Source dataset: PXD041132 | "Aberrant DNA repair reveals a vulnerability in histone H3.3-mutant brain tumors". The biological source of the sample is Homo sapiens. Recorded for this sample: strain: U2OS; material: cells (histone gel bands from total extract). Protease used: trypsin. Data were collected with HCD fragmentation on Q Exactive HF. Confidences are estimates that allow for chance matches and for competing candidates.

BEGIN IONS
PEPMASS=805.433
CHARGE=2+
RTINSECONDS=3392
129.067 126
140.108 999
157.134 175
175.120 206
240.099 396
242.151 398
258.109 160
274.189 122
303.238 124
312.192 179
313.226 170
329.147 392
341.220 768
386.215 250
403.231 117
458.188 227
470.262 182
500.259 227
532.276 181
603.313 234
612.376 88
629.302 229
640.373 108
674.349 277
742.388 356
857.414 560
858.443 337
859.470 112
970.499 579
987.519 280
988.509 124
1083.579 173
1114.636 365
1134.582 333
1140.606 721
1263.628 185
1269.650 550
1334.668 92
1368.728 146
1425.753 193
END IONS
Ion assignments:
  175.120 y1
  386.215 y3
  500.259 y4
  629.302 y5
  742.388 y6
  857.414 y7
  970.499 y8
  1083.579 y9
  1140.606 y10
  1269.650 y11
  1368.728 y12
  242.151 b2
  341.220 b3
  470.262 b4
  640.373 b6
  157.134 a1
  313.226 a3
  612.376 a6
Proposed peptides:
* K(+56.03)GVEGLIDIENPNR (confidence 0.85)
PTMs: propionylation on K1 | Elemental formula: C69H116N20O24 | Calculated mass: 1608.8471 Da | Matched intensity: 51% | Backbone bonds with an ion: 11 of 13 | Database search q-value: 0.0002 | Protein: 28 kDa heat- and acid-stable phosphoprotein (PDAP1, Q13442) | Position in protein: 75-88 | Taxon: Homo sapiens | Neutral mass: 1608.851 Da | Order not fixed by the main ion series: K1-G2, P12-N13